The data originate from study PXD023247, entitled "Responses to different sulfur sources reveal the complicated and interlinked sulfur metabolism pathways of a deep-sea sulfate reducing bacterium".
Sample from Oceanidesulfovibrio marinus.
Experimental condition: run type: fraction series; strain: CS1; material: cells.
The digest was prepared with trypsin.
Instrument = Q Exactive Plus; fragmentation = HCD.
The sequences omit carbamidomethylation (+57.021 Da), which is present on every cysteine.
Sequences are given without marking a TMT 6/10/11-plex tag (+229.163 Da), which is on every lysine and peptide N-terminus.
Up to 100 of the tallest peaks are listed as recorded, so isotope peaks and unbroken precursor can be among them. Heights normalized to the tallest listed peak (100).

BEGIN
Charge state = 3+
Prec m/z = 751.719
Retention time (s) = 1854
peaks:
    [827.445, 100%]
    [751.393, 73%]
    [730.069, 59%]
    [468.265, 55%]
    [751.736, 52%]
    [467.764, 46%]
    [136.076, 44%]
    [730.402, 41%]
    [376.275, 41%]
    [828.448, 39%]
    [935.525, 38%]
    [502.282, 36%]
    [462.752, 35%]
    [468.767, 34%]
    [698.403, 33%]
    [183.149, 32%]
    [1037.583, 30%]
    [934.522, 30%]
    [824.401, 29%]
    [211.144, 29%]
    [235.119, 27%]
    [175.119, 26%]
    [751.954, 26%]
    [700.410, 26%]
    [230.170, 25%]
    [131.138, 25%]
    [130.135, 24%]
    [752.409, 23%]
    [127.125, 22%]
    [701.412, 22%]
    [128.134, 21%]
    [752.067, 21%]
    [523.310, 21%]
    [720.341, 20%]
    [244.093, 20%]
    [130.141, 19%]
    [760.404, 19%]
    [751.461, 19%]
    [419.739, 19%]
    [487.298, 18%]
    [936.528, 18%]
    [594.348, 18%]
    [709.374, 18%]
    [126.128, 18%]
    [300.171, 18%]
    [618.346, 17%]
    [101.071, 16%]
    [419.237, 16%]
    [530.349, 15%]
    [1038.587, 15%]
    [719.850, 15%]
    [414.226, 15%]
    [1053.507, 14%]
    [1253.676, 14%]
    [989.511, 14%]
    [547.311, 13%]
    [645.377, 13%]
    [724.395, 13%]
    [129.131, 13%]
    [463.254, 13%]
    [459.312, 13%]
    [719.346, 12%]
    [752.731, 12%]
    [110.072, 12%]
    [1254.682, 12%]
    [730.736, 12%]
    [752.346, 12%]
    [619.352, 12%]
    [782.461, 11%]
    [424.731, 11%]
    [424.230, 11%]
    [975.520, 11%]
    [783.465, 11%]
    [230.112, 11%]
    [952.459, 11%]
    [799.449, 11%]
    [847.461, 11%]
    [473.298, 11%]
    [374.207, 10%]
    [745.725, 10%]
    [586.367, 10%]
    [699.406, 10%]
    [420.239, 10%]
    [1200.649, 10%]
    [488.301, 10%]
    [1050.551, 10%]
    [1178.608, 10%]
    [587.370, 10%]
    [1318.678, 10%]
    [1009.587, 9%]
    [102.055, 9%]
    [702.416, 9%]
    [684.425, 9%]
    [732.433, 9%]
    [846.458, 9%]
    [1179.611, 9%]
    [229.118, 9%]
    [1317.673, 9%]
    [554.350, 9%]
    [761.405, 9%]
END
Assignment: GNTPVEPLYTQDDAM(ox)K (confidence 99%)
Chemical formula: C92[13C]8H159N21[15N]2O33S | Monoisotopic mass: 2252.1400 Da | Bonds covered: 11 of 15 | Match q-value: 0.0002 | Source protein: MBL fold metallo-hydrolase (DQK91_08175, A0A6P1ZHB3) | Protein positions: 118-133 | Precursor neutral mass: 2252.135 Da | Order taken from the database: G1-T3, P4-V5, P7-L8
Annotated peaks: Q immonium (101.071), E immonium (102.055), reporter (126.128), reporter (127.125), reporter (128.134), reporter (129.131), reporter (130.135), reporter (130.141), reporter (131.138), Y immonium (136.076), whole tag (230.170), internal PLY (374.207), y1 (376.275), y2-CH4SO (459.312), b3 (502.282), y2 (523.310), y3-CH4SO (530.349), y3 (594.348), y4-CH4SO (645.377), b5 (698.403), b5 13C (699.406), y4 (709.374), y5-CH4SO (760.404), y5-CH4SO 13C (761.405), a6 (799.449), y5 (824.401), b6 (827.445), b6 13C (828.448), y6 (952.459), y7-CH4SO (989.511), a8 (1009.587), b8 (1037.583), b8 13C (1038.587), y7 (1053.507), b9 (1200.649)
Likely co-fragmented peptide: M(ox)AVALDQVQDPHNVGALAR [z=3] - y1 (175.119), y5 (487.298), b3 (547.311), y6 (586.367), b4 (618.346), y7 (700.410), b6 (846.458), y9 (934.522)